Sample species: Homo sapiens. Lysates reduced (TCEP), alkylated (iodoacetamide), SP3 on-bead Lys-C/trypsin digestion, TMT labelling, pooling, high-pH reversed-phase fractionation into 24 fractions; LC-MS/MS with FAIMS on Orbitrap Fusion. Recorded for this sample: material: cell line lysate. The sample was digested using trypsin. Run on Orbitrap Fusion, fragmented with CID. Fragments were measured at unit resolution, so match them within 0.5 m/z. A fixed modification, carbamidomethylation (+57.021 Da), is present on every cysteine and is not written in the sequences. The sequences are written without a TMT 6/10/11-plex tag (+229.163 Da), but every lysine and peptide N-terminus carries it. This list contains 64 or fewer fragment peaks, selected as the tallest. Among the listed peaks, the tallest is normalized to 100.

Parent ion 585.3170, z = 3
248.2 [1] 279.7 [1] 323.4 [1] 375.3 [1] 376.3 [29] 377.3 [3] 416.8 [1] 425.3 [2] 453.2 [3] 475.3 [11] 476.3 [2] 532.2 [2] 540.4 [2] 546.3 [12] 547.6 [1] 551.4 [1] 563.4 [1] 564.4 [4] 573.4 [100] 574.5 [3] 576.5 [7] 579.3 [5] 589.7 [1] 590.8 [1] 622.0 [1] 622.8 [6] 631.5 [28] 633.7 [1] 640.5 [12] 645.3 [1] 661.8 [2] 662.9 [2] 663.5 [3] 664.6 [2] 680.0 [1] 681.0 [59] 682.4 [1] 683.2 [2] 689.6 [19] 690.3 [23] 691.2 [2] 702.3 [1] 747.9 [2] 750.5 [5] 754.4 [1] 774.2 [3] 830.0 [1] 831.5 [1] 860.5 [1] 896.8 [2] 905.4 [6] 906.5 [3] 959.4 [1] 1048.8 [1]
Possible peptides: {"NMADLMWSTVK": "secure, 99%"}
PTMs: only the fixed ones
Chemical formula: C72[13C]8H130N16[15N]2O21S2
Theoretical neutral mass: 1752.9308 Da
Error: -1.0 ppm
Cleavages seen: 4 of 10
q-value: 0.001
Protein: Ubiquitin carboxyl-terminal hydrolase 34 (USP34, Q70CQ2)
Organism: Homo sapiens
Observed mass: 1752.929 Da
Peak identities:
ion	m/z
b10-H2O++	681.0
y1	376.3
b9-H2O++ or y9-H2O++	631.5
b10++	690.3
b3 or b7++	546.3
y9++ or b9++	640.5
y2 or b2	475.3
y3	576.5
b6	905.4
precursor-H2O+++	579.3
y1 M+1	377.3
y4	663.5
b6++	453.2
b6 M+1	906.5
y4 M+1	664.6